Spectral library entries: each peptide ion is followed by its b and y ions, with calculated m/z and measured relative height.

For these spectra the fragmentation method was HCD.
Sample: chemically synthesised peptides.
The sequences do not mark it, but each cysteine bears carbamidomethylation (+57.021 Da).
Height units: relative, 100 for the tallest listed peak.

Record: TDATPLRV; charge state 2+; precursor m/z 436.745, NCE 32
118.086 2 y1+
217.082 64 b2+
242.666 9 y4++
274.187 3 y2+
288.119 20 b3+
293.190 1 y5++
387.271 5 y3+
389.167 3 b4+
484.324 100 y4+
585.372 33 y5+
656.409 72 y6+
771.436 19 y7+

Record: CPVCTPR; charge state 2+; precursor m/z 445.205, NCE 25
175.119 3 y1+
258.091 14 b2+
267.129 4 y4++
272.172 23 y2+
316.663 14 y5++
357.159 44 b3+
365.189 100 y6++
373.219 33 y3+
517.190 4 b4+
533.250 96 y4+
618.237 2 b5+
632.318 74 y5+
729.371 33 y6+

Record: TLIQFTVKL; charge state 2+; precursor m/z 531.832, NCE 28
132.102 17 y1+
215.139 72 b2+
260.197 22 y2+
359.265 10 y3+
424.766 10 y7++
460.313 9 y4+
607.381 30 y5+
735.440 45 y6+
803.466 9 b7+
848.524 100 y7+

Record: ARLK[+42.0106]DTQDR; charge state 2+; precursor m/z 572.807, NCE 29
175.119 65 y1+
228.146 8 b2+
459.238 8 y7++
511.335 10 b4+
519.252 93 y4+
626.362 100 b5+
634.279 16 y5+
727.410 3 b6+
804.385 16 y6+
855.468 9 b7+
917.469 22 y7+
970.495 58 b8+

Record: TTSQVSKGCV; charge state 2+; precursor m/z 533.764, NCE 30
118.086 9 y1+
203.103 77 b2+
278.117 6 y2+
335.138 5 y3+
389.200 6 y7++
418.193 10 b4+
432.716 14 y8++
463.233 17 y4+
475.224 5 b9++
483.240 10 y9++
517.262 9 b5+
550.265 86 y5+
649.334 80 y6+
777.392 17 y7+
789.410 4 b8+
864.424 100 y8+
949.441 5 b9+

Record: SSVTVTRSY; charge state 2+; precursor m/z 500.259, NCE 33
175.071 14 b2+
182.081 6 y1+
269.113 2 y2+
274.140 2 b3+
375.187 4 b4+
425.214 5 y3+
526.262 35 y4+
625.330 40 y5+
726.378 100 y6+
731.405 2 b7+
825.446 20 y7+
912.479 3 y8+

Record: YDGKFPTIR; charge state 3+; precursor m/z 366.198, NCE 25
175.119 7 y1+
243.655 14 y4++
279.098 7 b2+
288.203 7 y2+
317.190 3 y5++
381.237 6 y6++
389.251 18 y3+
409.748 25 y7++
464.214 1 b4+
467.261 67 y8++
486.303 100 y4+
611.282 4 b5+
633.372 65 y5+

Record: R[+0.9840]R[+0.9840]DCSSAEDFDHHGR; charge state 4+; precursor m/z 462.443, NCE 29
175.119 8 y1+
185.103 3 y3++
232.140 27 y2+
253.633 32 y4++
295.621 6 b4++
311.146 11 y5++
315.178 6 b2+
339.137 1 b5++
361.825 2 y9+++
369.199 44 y3+
384.680 33 y6++
430.204 28 b3+
442.194 72 y7++
506.258 38 y4+
506.715 83 y8++
542.234 100 y9++
585.750 64 y10++
590.235 22 b4+
621.285 21 y5+
629.266 11 y11++
677.267 4 b5+
764.299 2 b6+
768.354 13 y6+
883.381 17 y7+
1012.423 6 y8+

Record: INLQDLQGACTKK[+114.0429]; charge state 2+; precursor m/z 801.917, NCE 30
228.134 100 b2+
261.156 27 y1+
341.218 30 b3+
389.251 29 y2+
469.277 5 b4+
490.298 18 y3+
584.304 19 b5+
631.812 6 y10++
650.329 30 y4+
688.354 14 y11++
697.388 7 b6+
721.366 16 y5+
745.375 7 y12++
778.388 87 y6+
825.446 4 b7+
906.446 27 y7+
1019.530 34 y8+
1134.557 54 y9+
1262.616 17 y10+
1375.700 7 y11+

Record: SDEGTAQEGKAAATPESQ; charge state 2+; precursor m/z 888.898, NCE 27
147.076 7 y1+
203.066 3 b2+
234.108 27 y2+
332.109 2 b3+
363.151 1 y3+
389.130 1 b4+
460.204 100 y4+
490.178 4 b5+
561.251 21 y5+
632.289 3 y6+
659.299 2 b14++
689.274 4 b7+
703.326 2 y7+
774.363 2 y8+
815.863 1 b17++
818.316 7 b8+
875.338 1 b9+
902.458 1 y9+
959.479 10 y10+
1003.433 2 b10+
1074.470 5 b11+
1088.522 7 y11+
1145.507 9 b12+
1216.544 17 b13+
1287.618 6 y13+
1317.592 38 b14+
1445.687 1 y15+
1543.687 6 b16+
1630.719 2 b17+